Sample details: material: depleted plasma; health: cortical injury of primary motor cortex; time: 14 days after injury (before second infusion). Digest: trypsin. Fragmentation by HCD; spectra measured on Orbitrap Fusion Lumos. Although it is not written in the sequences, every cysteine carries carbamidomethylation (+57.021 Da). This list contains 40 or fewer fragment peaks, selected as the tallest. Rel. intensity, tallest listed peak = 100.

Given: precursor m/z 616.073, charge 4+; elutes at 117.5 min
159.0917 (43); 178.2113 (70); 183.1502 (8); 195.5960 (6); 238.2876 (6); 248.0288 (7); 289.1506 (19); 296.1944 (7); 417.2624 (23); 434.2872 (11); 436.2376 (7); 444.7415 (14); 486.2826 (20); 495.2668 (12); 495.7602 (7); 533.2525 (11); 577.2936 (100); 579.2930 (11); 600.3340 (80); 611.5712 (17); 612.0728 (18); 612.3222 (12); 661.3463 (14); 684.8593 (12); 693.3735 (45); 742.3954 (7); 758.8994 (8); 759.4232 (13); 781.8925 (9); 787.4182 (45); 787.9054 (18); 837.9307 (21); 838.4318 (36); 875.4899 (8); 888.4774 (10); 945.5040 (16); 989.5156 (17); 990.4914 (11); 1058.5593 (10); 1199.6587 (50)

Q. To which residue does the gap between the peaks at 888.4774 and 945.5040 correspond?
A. Spacing 57.0266 -> glycine (G), residue mass 57.0215.

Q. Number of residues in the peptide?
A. The peptide is 20 residues long.

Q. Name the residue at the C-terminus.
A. Residue: arginine (R).

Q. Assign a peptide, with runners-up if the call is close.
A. RFICPLTGMWPINTLKCTPR
Conf.: almost certain

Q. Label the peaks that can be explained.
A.
159.0917 → imm(W)
289.1506 → b4 2+
417.2624 → b3
444.7415 → b7 2+
495.2668 → y8 2+
533.2525 → y4
577.2936 → b4
600.3340 → y10 2+
611.5712 → p-H2O 4+
661.3463 → y5
684.8593 → y11-NH3 2+
693.3735 → y11 2+
758.8994 → y12 2+
837.9307 → y14 2+
838.4318 → y14 2+ isotope
875.4899 → y7
888.4774 → b7
945.5040 → b8
989.5156 → y8
1199.6587 → y10

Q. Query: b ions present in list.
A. b3, b4, b7 and b8.

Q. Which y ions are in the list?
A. y4, y5, y7, y8, y10, y11, y12 and y14.

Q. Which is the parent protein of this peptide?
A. Beta-2-glycoprotein 1 (APOH, F6UM69), residues 90 to 109; it is shared, with other genes numbering 1.

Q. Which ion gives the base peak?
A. The peak at m/z 577.2936 is b4: the first 4 residues (RFIC), charge 1+.